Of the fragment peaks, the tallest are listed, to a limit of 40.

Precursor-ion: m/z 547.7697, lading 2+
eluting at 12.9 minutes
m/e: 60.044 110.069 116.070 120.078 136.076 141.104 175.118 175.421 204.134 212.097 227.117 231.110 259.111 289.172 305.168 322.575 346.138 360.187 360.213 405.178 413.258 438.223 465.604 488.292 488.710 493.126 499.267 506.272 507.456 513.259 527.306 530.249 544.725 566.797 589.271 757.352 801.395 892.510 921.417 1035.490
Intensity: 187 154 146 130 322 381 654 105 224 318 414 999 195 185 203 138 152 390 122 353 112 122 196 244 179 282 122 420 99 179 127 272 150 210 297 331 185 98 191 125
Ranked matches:
- [Gln->pyro-Glu]-QFSSRPAYR: 0.95
Monoisotopic mass: 1093.5305 Da
Error: -5.2 ppm
Share of listed intensity explained: 37%
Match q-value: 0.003
Precursor neutral mass: 1093.525 Da
Order not fixed by the main ion series: Q1-F2, S4-R5, P6-A7
Peak assignments: 175.12 y1 | 506.27 y4 | 259.11 b2 | 346.14 b3 | 589.27 b5 | 757.35 b7 | 231.11 a2 | 60.04 immonium S | 136.08 immonium Y

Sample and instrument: Digestion of the proteins employed trypsin. Fragmented using CID.